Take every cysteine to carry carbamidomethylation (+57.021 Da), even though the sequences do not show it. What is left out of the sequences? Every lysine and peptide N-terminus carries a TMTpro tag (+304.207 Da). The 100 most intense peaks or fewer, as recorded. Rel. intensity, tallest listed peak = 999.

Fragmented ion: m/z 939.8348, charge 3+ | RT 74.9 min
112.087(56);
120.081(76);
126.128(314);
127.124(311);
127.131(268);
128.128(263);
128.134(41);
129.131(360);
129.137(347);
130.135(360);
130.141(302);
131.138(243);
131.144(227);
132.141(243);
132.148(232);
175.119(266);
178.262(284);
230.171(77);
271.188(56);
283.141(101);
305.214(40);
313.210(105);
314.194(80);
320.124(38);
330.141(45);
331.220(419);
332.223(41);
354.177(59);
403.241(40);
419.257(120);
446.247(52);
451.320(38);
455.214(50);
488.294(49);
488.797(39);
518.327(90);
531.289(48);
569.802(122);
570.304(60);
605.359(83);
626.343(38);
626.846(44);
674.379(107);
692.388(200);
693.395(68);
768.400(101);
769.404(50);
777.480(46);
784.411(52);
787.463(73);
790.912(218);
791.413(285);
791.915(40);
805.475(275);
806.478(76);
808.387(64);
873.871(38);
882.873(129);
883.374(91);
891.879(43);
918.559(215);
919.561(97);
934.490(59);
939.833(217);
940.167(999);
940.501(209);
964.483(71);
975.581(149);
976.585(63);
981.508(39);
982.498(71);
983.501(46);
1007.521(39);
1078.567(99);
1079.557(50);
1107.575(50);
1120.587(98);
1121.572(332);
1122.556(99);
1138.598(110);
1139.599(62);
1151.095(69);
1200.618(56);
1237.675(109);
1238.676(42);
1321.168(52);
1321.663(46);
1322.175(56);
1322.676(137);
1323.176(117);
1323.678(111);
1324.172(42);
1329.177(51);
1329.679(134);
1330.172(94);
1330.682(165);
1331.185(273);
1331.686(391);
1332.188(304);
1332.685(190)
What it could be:
1) NVSSILGFDSNQLPANAPIEDRR: 0.99
Formula: C115[13C]7H198N34[15N]2O40; Theoretical neutral mass: 2816.4742 Da; Error: +3.0 ppm; Bond coverage: 13 of 22; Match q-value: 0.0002; Source protein: [Pyruvate dehydrogenase [acetyl-transferring]]-phosphatase 1, mitochondrial (Pdp1, Q3UV70); Position in protein: 105-127; Protein's organism: Mus musculus; Stretches of unproven order: F8-D9, S10-Q12, P14-E20
Identified fragments: 112.087 (Imm-R-NH3); 120.081 (Imm-F); 126.128 (reporter); 127.124 (reporter); 127.131 (reporter); 128.128 (reporter); 128.134 (reporter); 129.131 (reporter); 129.137 (reporter); 130.135 (reporter); 130.141 (reporter); 131.138 (reporter); 131.144 (reporter); 132.141 (reporter); 132.148 (reporter); 175.119 (y1); 283.141 (int(PAN)); 305.214 (tag ion); 313.210 (y2-H2O); 314.194 (y2-NH3); 320.124 (int(GFD)); 330.141 (int(SNQ)); 331.220 (y2); 332.223 (y2 iso1); 354.177 (int(PANA)); 419.257 (b1); 446.247 (y3); 455.214 (int(PIED)); 518.327 (b2); 569.802 (y10++); 570.304 (y10++ iso1); 605.359 (b3); 626.343 (y11++); 626.846 (y11++ iso1); 674.379 (b4-H2O); 692.388 (b4); 693.395 (b4 iso1); 768.400 (y6-NH3); 769.404 (y6-NH3 iso1); 777.480 (a5); 787.463 (b5-H2O); 790.912 (y14++); 791.413 (y14++ iso1); 791.915 (y14++ iso2); 805.475 (b5); 806.478 (b5 iso1); 918.559 (b6); 919.561 (b6 iso1); 939.833 (prec+++); 975.581 (b7); 976.585 (b7 iso1); 1120.587 (y10-H2O); 1121.572 (y10-NH3); 1138.598 (y10); 1139.599 (y10 iso1); 1237.675 (b9); 1238.676 (b9 iso1)

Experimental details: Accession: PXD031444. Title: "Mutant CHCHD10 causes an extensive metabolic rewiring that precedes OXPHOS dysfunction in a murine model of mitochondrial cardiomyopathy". Sample from Mus musculus. Digested with trypsin. The instrument in this experiment was Orbitrap Fusion Lumos; ions were fragmented by HCD.